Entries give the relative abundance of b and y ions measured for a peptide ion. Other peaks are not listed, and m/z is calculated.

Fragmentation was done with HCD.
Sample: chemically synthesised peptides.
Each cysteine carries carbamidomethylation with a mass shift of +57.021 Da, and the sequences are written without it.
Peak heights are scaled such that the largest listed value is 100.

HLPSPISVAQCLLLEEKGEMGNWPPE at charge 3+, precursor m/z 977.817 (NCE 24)
[
245.113 : 10 y2,
251.150 : 5 b2,
342.166 : 100 y3,
435.235 : 3 b4,
451.758 : 2 b9²⁺,
528.245 : 5 y4,
645.372 : 3 b6,
652.345 : 3 b12²⁺,
708.887 : 2 b13²⁺,
765.429 : 2 b14²⁺,
830.350 : 2 y7,
831.472 : 4 b8,
987.030 : 2 b18²⁺,
1030.568 : 3 b10,
1051.551 : 5 b19²⁺,
1117.071 : 3 b20²⁺,
1202.604 : 7 b22²⁺,
1295.643 : 36 b23²⁺,
1303.683 : 3 b12,
1344.170 : 2 b24²⁺,
1416.767 : 7 b13,
1529.851 : 6 b14,
1658.893 : 5 b15,
1787.936 : 3 b16
]

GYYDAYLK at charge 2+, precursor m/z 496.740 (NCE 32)
[
147.113 : 25 y1,
221.092 : 19 b2,
260.197 : 39 y2,
384.155 : 1 b3,
386.697 : 3 y6²⁺,
423.260 : 16 y3,
494.297 : 38 y4,
609.324 : 48 y5,
772.388 : 100 y6
]

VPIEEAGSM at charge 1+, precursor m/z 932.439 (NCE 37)
[
150.058 : 14 y1,
197.128 : 100 b2,
237.090 : 17 y2,
294.112 : 9 y3,
310.213 : 22 b3,
365.149 : 2 y4,
439.255 : 60 b4,
568.298 : 23 b5,
639.335 : 4 b6
]

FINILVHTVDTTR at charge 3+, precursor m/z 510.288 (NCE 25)
[
175.119 : 1 y1,
261.160 : 14 b2,
375.203 : 5 b3,
377.214 : 3 y3,
415.212 : 6 y7²⁺,
419.253 : 1 b7²⁺,
464.746 : 5 y8²⁺,
488.287 : 1 b4,
492.241 : 3 y4,
521.288 : 15 y9²⁺,
577.830 : 11 y10²⁺,
591.310 : 2 y5,
601.371 : 1 b5,
627.348 : 1 b11²⁺,
634.852 : 100 y11²⁺,
691.394 : 13 y12²⁺,
692.357 : 7 y6,
829.416 : 11 y7,
928.485 : 5 y8,
1041.569 : 3 y9
]

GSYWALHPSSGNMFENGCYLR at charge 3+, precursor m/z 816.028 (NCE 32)
[
145.061 : 2 b2,
175.119 : 28 y1,
288.203 : 16 y2,
308.124 : 6 b3,
391.684 : 2 y6²⁺,
451.266 : 15 y3,
494.203 : 8 b4,
565.241 : 8 b5,
611.297 : 12 y4,
668.318 : 51 y5,
678.325 : 8 b6,
694.806 : 3 b13²⁺,
782.361 : 84 y6,
815.383 : 31 b7,
884.880 : 7 y15²⁺,
911.404 : 100 y7,
976.941 : 8 y17²⁺,
999.468 : 3 b9,
1058.472 : 65 y8,
1069.980 : 5 y18²⁺,
1143.522 : 7 b11,
1189.513 : 11 y9,
1257.565 : 30 b12,
1360.577 : 7 y11,
1388.605 : 11 b13,
1447.609 : 4 y12,
1534.641 : 4 y13,
1535.674 : 5 b14,
1631.694 : 26 y14
]

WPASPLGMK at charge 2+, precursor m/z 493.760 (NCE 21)
[
147.113 : 6 y1,
284.139 : 18 b2,
335.175 : 3 y3,
355.176 : 3 b3,
400.720 : 66 y8²⁺,
442.208 : 2 b4,
448.259 : 4 y4,
545.312 : 10 y5,
632.344 : 40 y6,
703.381 : 51 y7,
800.433 : 100 y8,
840.407 : 2 b8
]

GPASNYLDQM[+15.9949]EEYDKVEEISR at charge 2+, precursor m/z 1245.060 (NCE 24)
[
175.119 : 16 y1,
262.151 : 30 y2,
375.235 : 26 y3,
427.194 : 8 b5,
504.278 : 30 y4,
590.257 : 9 b6,
633.320 : 51 y5,
634.312 : 9 y10²⁺,
703.341 : 9 b7,
732.389 : 19 y6,
818.368 : 100 b8,
836.380 : 8 y13²⁺,
860.484 : 69 y7,
946.427 : 7 b9,
950.436 : 8 y15²⁺,
975.511 : 18 y8,
1031.967 : 13 y16²⁺,
1088.989 : 19 y17²⁺,
1132.505 : 35 y18²⁺,
1138.574 : 27 y9,
1168.023 : 38 y19²⁺,
1216.550 : 11 y20²⁺,
1222.505 : 15 b11,
1267.616 : 26 y10,
1396.659 : 21 y11,
1514.610 : 7 b13,
1543.694 : 17 y12,
1629.637 : 21 b14,
1671.753 : 52 y13,
1786.780 : 22 y14,
1856.801 : 6 b16,
1899.864 : 12 y15,
1985.843 : 9 b17
]

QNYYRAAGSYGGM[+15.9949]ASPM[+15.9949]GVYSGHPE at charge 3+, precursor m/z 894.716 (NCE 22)
[
243.109 : 3 b2,
245.113 : 10 y2,
439.194 : 2 y4,
526.226 : 9 y5,
545.237 : 73 y10²⁺,
587.767 : 3 b10²⁺,
588.753 : 21 y11²⁺,
624.272 : 3 y12²⁺,
644.789 : 3 b12²⁺,
689.289 : 24 y6,
718.307 : 25 b13²⁺,
726.300 : 8 y14²⁺,
753.825 : 36 b14²⁺,
754.811 : 14 y15²⁺,
797.341 : 79 b15²⁺,
836.343 : 10 y16²⁺,
845.379 : 13 y8,
867.411 : 15 b7,
879.859 : 4 y17²⁺,
908.369 : 10 y18²⁺,
919.385 : 4 b17²⁺,
979.406 : 3 y20²⁺,
992.414 : 3 y9,
997.430 : 18 b19²⁺,
1078.962 : 4 b20²⁺,
1089.467 : 100 y10,
1174.528 : 7 b10,
1176.499 : 28 y11,
1219.518 : 11 b23²⁺,
1220.520 : 10 y23²⁺,
1231.549 : 3 b11,
1247.536 : 12 y12,
1288.571 : 3 b12,
1506.643 : 4 b14,
1593.675 : 12 b15
]

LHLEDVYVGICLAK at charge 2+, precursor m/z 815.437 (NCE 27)
[
147.113 : 5 y1,
218.150 : 5 y2,
251.150 : 100 b2,
331.234 : 4 y3,
364.234 : 39 b3,
491.265 : 13 y4,
493.277 : 11 b4,
513.766 : 1 b9²⁺,
570.308 : 1 b10²⁺,
604.349 : 4 y5,
608.304 : 12 b5,
650.324 : 2 b11²⁺,
661.370 : 28 y6,
707.372 : 19 b6,
758.895 : 54 y13²⁺,
760.439 : 14 y7,
870.436 : 10 b7,
923.502 : 28 y8,
969.504 : 13 b8,
1022.570 : 14 y9,
1026.526 : 6 b9,
1137.597 : 22 y10,
1139.609 : 7 b10,
1266.640 : 42 y11,
1299.640 : 3 b11,
1379.724 : 80 y12,
1412.724 : 2 b12,
1483.761 : 3 b13
]